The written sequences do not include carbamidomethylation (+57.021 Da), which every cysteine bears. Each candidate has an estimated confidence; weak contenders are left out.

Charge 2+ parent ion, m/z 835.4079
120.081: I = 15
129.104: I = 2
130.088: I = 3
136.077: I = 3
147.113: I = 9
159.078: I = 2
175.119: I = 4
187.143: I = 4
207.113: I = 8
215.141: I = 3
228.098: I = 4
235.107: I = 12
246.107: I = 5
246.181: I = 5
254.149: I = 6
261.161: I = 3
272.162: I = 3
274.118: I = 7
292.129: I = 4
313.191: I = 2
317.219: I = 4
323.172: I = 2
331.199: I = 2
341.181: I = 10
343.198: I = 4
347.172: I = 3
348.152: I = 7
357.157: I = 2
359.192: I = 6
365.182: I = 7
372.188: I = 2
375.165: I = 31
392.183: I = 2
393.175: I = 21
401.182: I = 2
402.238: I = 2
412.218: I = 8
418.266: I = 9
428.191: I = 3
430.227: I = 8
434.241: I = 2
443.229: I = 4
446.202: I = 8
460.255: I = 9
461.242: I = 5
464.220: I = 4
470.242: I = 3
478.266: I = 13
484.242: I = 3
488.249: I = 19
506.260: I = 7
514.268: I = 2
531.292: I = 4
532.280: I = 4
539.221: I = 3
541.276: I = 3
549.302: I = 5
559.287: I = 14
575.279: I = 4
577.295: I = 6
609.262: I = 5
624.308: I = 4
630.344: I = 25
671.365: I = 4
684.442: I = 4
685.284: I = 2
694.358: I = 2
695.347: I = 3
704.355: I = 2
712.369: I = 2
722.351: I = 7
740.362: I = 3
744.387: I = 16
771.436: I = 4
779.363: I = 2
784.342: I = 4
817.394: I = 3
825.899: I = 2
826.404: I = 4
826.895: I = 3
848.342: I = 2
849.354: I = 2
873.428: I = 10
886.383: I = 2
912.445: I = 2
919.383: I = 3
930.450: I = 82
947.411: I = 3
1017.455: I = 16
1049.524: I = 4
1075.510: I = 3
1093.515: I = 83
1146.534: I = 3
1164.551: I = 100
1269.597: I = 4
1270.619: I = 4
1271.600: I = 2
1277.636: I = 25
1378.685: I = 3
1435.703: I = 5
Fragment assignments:
m/z 147.113: y1 +K
m/z 246.181: y2 +V
m/z 317.219: y3 +A
m/z 418.266: y4 +T
m/z 630.344: y6 +PD
m/z 744.387: y7 +N
m/z 873.428: y8 +E
m/z 930.450: y9 +G
m/z 1093.515: y10 +Y
m/z 1164.551: y11 +A
m/z 1277.636: y12 +I
m/z 1378.685: y13 +T
m/z 1435.703: y14 +G
m/z 235.107: b2 +FS
m/z 292.129: b3 +G
m/z 393.175: b4 +T
m/z 506.260: b5 +I
m/z 577.295: b6 +A
m/z 740.362: b7 +Y
m/z 129.104: y1-H2O
m/z 130.088: y1-NH3
m/z 912.445: y9-H2O
m/z 1075.510: y10-H2O
m/z 1146.534: y11-H2O
m/z 274.118: b3-H2O
m/z 375.165: b4-H2O
m/z 488.249: b5-H2O
m/z 559.287: b6-H2O
m/z 722.351: b7-H2O
m/z 779.363: b8-H2O
m/z 207.113: a2
m/z 365.182: a4
m/z 478.266: a5
m/z 549.302: a6
m/z 712.369: a7
m/z 826.404: precursor-H2O²⁺
m/z 826.895: precursor-NH3²⁺
m/z 228.098: int(SGT-H2O)
m/z 246.107: int(SGT)
m/z 254.149: int(GTI-H2O)
m/z 272.162: int(GTI)
m/z 343.198: int(GTIA)
m/z 359.192: int(SGTI)
m/z 484.242: int(PDTAV)
m/z 120.081: immonium F
m/z 136.077: immonium Y
Best match: FSGTIAYGENPDTAVK
Confidence in the match: 99%
Next best: nothing close
Explained intensity: 75%
Backbone bonds with an ion: 13 of 15
Neutral mass: 1668.801 Da
Order taken from the database: F1-S2, P11-D12

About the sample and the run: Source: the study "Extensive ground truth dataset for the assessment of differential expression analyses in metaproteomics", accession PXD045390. Protein digestion was performed with trypsin. Instrument: Orbitrap Exploris 480 (fragmentation by HCD).